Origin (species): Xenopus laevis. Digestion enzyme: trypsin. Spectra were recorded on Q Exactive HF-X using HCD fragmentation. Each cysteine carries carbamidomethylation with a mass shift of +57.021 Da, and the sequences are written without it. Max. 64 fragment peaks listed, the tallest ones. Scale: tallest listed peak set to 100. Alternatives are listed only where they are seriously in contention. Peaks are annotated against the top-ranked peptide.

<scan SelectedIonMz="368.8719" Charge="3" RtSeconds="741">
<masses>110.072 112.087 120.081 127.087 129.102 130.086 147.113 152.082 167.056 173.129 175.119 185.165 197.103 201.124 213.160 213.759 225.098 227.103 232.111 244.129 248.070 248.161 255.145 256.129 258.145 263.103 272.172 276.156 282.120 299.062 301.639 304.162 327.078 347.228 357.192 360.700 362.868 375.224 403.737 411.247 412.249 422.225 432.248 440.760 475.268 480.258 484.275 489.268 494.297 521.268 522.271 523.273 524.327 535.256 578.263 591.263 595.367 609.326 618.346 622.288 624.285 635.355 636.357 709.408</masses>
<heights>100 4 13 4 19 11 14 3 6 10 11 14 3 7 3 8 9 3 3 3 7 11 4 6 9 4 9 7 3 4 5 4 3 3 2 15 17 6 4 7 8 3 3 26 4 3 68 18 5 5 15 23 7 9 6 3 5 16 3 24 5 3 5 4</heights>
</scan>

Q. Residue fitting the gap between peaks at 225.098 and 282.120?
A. The spacing comes out at 57.022. That corresponds to glycine (G), residue mass 57.021.

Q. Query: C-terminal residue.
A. It is arginine (R).

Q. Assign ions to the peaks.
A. 110.072 Imm-H, 112.087 Imm-R-NH3, 175.119 y1, 197.103 a2, 225.098 b2, 255.145 y2-NH3, 272.172 y2, 282.120 b3, 362.868 p-H2O(3+), 403.737 y7-NH3(2+), 411.247 y3-NH3, 412.249 y7(2+), 432.248 y8-NH3(2+), 440.760 y8(2+), 475.268 y9-H2O(2+), 484.275 y9(2+), 524.327 y4-NH3, 595.367 y5-NH3, 709.408 y6-NH3

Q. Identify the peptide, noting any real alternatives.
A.
* HSGPNALRPR (prob. 99%)

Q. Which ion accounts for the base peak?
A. The ion Imm-H accounts for m/z 110.072: the immonium ion of histidine.

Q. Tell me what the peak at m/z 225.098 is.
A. Identity of m/z 225.098: b2 - the first 2 residues (HS), charge 1+.